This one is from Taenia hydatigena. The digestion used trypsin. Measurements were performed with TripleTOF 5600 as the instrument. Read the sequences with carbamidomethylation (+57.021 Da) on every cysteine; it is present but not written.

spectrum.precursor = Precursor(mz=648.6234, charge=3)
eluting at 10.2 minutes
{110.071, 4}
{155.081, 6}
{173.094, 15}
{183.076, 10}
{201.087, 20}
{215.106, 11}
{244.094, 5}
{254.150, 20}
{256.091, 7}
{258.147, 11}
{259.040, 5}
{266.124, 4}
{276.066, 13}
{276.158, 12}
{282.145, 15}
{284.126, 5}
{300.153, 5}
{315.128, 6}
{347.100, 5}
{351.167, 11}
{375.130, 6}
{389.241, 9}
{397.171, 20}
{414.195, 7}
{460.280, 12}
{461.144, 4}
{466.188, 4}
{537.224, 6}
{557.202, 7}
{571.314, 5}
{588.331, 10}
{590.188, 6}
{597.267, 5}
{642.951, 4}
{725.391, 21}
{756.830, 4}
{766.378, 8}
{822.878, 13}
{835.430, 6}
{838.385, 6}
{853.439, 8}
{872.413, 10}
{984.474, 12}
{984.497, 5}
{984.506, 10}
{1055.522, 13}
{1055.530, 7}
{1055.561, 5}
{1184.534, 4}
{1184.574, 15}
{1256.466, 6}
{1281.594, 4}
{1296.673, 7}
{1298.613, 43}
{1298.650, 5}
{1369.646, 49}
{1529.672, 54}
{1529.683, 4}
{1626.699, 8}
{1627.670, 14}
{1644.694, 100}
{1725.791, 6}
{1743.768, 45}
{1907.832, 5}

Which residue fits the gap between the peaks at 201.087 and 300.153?
The gap is 99.066, which matches valine (V), residue mass 99.068.

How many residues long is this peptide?
Number of residues: 17.

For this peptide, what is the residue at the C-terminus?
Lysine [K].

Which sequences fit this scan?
EAVDCANEAMQHQAIEK
Certainty: confident, 99%

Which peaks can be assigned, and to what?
[(110.071, "immonium H"), (173.094, "a2"), (183.076, "b2-H2O"), (201.087, "b2"), (244.094, "int(NE)"), (258.147, "y2-H2O"), (266.124, "int(QH)"), (276.066, "int(DC)"), (276.158, "y2"), (282.145, "b3-H2O"), (300.153, "b3"), (315.128, "int(ANE)"), (347.100, "int(DCA)"), (375.130, "int(VDC)"), (389.241, "y3"), (397.171, "b4-H2O"), (460.280, "y4"), (461.144, "int(DCAN)"), (557.202, "b5-H2O"), (571.314, "y5-NH3"), (588.331, "y5"), (642.951, "parent-NH3^3"), (725.391, "y6"), (756.830, "y13-NH3^2"), (835.430, "y7-H2O"), (853.439, "y7"), (984.497, "y8"), (1055.530, "y9"), (1184.574, "y10"), (1281.594, "y11-NH3"), (1298.613, "y11"), (1369.646, "y12"), (1529.683, "y13"), (1626.699, "y14-H2O"), (1627.670, "y14-NH3"), (1644.694, "y14"), (1725.791, "y15-H2O"), (1743.768, "y15")]

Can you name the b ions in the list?
b2 and b3.